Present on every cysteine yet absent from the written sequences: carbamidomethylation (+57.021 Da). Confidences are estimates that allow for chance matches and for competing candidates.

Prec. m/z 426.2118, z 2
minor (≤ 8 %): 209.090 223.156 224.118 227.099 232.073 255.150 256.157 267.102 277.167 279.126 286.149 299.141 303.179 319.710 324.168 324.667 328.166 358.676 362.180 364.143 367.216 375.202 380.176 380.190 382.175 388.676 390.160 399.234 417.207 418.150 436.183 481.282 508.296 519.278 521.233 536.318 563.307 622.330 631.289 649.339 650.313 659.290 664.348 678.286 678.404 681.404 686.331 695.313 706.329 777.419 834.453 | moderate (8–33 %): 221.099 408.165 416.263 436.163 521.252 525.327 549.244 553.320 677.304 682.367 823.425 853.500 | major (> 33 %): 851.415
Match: AMQAFGAR (confidence 0.80)
Measured neutral mass: 850.409 Da
Fragment assignments: 851.415 (precursor), 521.252 (a5), 549.244 (b5), 677.304 (b7), 286.149 (y3-NH3), 303.179 (y3), 417.207 (precursor-H2O^2+), 649.339 (y6), 382.175 (y7-NH3^2+), 659.290 (b7-H2O)

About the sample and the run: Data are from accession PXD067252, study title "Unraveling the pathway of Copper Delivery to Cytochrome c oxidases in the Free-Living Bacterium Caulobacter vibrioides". Sampled organism(s): Caulobacter vibrioides NA1000. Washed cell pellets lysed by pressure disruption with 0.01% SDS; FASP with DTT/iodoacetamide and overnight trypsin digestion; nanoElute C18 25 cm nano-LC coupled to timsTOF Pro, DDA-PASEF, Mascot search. Sample conditions: strain: NA1000; material: whole cells. Cleaved with trypsin. Acquisition was done on timsTOF Pro.